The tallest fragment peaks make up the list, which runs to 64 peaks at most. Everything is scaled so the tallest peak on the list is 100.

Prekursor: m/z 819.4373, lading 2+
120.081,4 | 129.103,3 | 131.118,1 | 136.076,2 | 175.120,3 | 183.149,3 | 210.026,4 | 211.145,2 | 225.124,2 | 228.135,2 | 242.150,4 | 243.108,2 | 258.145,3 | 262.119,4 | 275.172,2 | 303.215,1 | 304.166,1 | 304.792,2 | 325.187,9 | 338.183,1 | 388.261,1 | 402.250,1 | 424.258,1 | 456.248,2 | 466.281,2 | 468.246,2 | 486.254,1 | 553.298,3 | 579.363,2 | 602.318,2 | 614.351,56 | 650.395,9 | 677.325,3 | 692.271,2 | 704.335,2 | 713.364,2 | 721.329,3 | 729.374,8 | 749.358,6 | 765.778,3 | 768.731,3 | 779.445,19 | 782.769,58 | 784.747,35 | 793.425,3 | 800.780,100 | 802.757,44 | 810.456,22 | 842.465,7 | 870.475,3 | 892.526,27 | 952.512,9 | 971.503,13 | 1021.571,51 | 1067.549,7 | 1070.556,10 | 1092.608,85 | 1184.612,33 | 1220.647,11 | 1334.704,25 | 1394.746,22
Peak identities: 1092.608 y9, 1021.571 y8, 892.526 y7, 1334.704 y11, 779.445 y6, 650.395 y5, 120.081 imm. F, 175.120 y1, 129.103 a2, 602.318 y10-NH3^2, 136.076 imm. Y, 579.363 y4, 466.281 y3, 303.215 y2, 304.166 b3
Top candidate: GVFNQAEIEALYKR, 99%
Mods: none
Molecular formula: C74H116N20O22
Error: +1.7 ppm
Explained intensity: 31%
Backbone bonds with an ion: 10 of 13
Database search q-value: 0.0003
Protein match: EF-hand domain-containing protein (CHLRE_15g641250v5, A8JHJ4)
Residues: 23-36
Species: Chlamydomonas reinhardtii
Neutral mass: 1636.860 Da
Residues whose order the peaks leave open: G1-F3, N4-Q5

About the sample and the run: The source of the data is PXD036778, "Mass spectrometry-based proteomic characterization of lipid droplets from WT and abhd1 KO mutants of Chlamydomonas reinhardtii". Organism: Chlamydomonas reinhardtii. The protein sample was treated with trypsin for digestion. Which instrument? Q Exactive HF.